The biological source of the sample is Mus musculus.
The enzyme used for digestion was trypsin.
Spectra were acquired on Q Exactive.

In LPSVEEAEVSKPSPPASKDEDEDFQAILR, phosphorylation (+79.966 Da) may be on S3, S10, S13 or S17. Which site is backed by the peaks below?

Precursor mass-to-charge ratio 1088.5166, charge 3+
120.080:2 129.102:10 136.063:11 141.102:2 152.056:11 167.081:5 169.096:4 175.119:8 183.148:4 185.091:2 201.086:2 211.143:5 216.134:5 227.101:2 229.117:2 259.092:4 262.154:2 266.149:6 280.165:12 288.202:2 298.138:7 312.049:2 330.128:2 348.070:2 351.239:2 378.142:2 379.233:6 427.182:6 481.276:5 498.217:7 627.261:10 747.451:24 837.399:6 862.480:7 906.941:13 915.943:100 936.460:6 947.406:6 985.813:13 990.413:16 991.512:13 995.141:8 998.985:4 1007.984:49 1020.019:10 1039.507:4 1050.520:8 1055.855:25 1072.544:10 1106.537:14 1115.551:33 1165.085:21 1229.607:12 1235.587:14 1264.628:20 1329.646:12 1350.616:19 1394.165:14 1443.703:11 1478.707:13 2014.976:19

Answer: S3 (LPS[+79.9663]VEEAEVSKPSPPASKDEDEDFQAILR). Supporting ion data: y_20^2 at 1115.551, y_21^2 at 1165.085 and y_25^2 at 1394.165. Fit: S3, not S10. Looking at y_18^2 at 1007.984, y_20^2 at 1115.551 and y_21^2 at 1165.085, the match is with S3, not with S13. Ion evidence (y_16^2 at 915.943, y_18^2 at 1007.984 and y_20^2 at 1115.551) fits S3, not S17.

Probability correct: 99%
Marked peaks: 175.119 y_1 | 288.202 y_2 | 747.451 y_6 | 862.480 y_7 | 991.512 y_8 | 1106.537 y_9 | 1235.587 y_10 | 1350.616 y_11 | 1478.707 y_12 | 915.943 y_16^2 | 2014.976 y_18 | 1007.984 y_18^2 | 1115.551 y_20^2 | 1165.085 y_21^2 | 1229.607 y_22^2 | 1329.646 y_24^2 | 1394.165 y_25^2 | 1443.703 y_26^2 | 211.143 b_2 | 378.142 b_3 | 906.941 y_16-H2O^2 | 998.985 y_18-H2O^2 | 280.165 b_3-H3PO4 | 379.233 b_4-H3PO4 | 837.399 b_8-H3PO4 | 936.460 b_9-H3PO4 | 183.148 a_2 | 1055.855 prec-H3PO4^3 | 141.102 int PA-CO | 167.081 int PS-H2O | 169.096 int PA | 185.091 int PS | 201.086 int EA | 216.134 int SK | 229.117 int VE | 259.092 int EE | 266.149 int PPA | 330.128 int EEA | 481.276 int PPASK | 120.080 immonium F